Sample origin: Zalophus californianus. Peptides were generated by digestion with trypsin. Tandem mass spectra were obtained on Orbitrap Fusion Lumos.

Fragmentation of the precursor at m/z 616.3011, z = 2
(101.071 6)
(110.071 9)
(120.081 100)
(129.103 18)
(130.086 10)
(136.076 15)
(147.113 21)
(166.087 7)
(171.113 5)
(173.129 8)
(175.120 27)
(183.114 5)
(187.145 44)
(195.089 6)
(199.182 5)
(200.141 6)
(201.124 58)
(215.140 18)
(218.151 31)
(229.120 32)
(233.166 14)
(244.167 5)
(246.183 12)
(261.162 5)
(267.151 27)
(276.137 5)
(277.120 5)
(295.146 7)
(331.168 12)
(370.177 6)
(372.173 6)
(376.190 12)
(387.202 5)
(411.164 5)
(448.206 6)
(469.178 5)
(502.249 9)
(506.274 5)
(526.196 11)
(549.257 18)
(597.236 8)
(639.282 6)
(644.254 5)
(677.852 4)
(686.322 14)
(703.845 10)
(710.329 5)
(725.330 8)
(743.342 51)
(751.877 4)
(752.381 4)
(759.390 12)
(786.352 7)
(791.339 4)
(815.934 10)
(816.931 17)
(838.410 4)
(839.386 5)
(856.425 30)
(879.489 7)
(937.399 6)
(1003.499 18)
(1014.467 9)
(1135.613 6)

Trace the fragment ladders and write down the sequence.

Precursor m/z = 616.3011, charge = 2+, neutral mass = 1230.588 Da.

y series | from C-terminus | start H2O + H+ (19.018):
y1 147.113: +128.095 = K
y2 218.151: +71.038 = A
y4 448.206: +230.055 = perhaps D + D
y5 549.257: +101.051 = T
y6 686.322: +137.065 = H
y7 743.342: +57.020 = G
y8 856.425: +113.083 = L/I
y9 1003.499: +147.074 = F
Delta mass, final y ion to intact peptide (MH+): 228.10 = perhaps D + L/I, or E + V, or M + P, or N + N (order unknown)

Reading the b ions from the N-terminus, with a proton (1.007) as the start:
b2 229.120: +228.113 = perhaps D + L/I, or E + V, or M + P (order unknown)
b3 376.190: +147.070 = F
b(n) 1014.467: +638.277 = an unassigned stretch
What remains between the final b ion and the whole peptide (MH+, less water)? 199.12 = perhaps A + K (order unknown)

Sequence with mass gaps: <228.113>FLGHT<230.055>AK. Each L may be isoleucine.

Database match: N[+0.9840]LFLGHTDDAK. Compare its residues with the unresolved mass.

228.113 Da is N[+0.9840]L, whose residues add up to 228.111.
230.055 Da is DD, whose residues add up to 230.054.
Calculated mass 1230.588 Da; observed 1230.588 Da.

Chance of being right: 98%
Fragment assignments: 147.113 (y1), 218.151 (y2), 448.206 (y4), 549.257 (y5), 686.322 (y6), 743.342 (y7), 372.173 (y7++), 856.425 (y8), 1003.499 (y9), 502.249 (y9++), 229.120 (b2), 376.190 (b3), 1014.467 (b9), 129.103 (y1-H2O), 130.086 (y1-NH3), 200.141 (y2-H2O), 725.330 (y7-H2O), 838.410 (y8-H2O), 839.386 (y8-NH3), 201.124 (a2), 171.113 (LG internal), 195.089 (GH internal), 233.166 (LF-CO internal), 261.162 (LF internal), 411.164 (GHTD internal), 110.071 (H immonium), 120.081 (F immonium)